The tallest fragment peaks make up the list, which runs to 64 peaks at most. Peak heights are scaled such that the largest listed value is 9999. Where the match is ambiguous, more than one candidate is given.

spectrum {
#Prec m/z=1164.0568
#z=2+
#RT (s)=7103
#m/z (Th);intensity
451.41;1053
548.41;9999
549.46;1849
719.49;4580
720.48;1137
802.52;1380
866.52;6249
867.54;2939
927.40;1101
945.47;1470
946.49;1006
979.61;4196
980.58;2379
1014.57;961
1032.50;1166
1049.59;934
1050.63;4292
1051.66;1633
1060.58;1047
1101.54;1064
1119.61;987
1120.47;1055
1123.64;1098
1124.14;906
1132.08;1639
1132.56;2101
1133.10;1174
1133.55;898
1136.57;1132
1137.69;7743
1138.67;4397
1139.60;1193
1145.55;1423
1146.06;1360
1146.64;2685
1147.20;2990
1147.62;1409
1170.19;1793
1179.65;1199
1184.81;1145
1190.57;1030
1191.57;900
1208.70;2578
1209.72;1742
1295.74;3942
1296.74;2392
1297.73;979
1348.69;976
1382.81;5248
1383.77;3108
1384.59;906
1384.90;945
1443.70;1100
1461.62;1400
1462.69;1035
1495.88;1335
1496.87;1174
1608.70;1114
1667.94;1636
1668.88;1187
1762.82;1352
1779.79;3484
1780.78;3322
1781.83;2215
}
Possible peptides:
  YFDSFGDLSSASAIM(+15.99)GNPK(+304.21) - almost certain, 99%
Formula: C96[13C]7H155N24[15N]O34S | Precursor mass error: -4.5 ppm | Intensity explained: 74% | Neutral mass: 2326.099 Da | Order not shown by the fragments: Y1-F5, G6-D7, G16-N17
Interpreted peaks: 451.41 is y(1)+, 548.41 is y(2)+, 549.46 is y(2)+ iso1, 719.49 is y(4)+, 720.48 is y(4)+ iso1, 866.52 is y(5)+, 867.54 is y(5)+ iso1, 927.40 is b(8)-H2O+, 945.47 is b(8)+, 946.49 is b(8)+ iso1, 979.61 is y(6)+, 980.58 is y(6)+ iso1, 1032.50 is b(9)+, 1050.63 is y(7)+, 1051.66 is y(7)+ iso1, 1101.54 is b(10)-H2O+, 1119.61 is b(10)+, 1137.69 is y(8)+, 1138.67 is y(8)+ iso1, 1190.57 is b(11)+, 1191.57 is b(11)+ iso1, 1208.70 is y(9)+, 1209.72 is y(9)+ iso1, 1295.74 is y(10)+, 1296.74 is y(10)+ iso1, 1348.69 is b(13)+, 1382.81 is y(11)+, 1383.77 is y(11)+ iso1, 1443.70 is b(14)-H2O+, 1461.62 is b(14)+, 1462.69 is b(14)+ iso1, 1495.88 is y(12)+, 1496.87 is y(12)+ iso1, 1608.70 is b(15)+, 1667.94 is y(14)+, 1668.88 is y(14)+ iso1, 1762.82 is b(17)-NH3+, 1779.79 is b(17)+, 1780.78 is b(17)+ iso1

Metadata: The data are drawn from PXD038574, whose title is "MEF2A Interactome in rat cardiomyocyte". Sample source (organism): Rattus norvegicus. Recorded for this sample: strain: Sprague Dawley; material: primary neonatal cardiomyocytes; treatment: anti-Flag immunoprecipitation; medium: DMEM/F12 with 10% fetal bovine serum; mixed conditions: 3 Flag-MEF2A transfected and 3 non-transfected control IPs. Protease for the digest: trypsin. Acquisition: CID on Orbitrap Fusion. Fragment masses are of low resolution, good to about 0.5 m/z.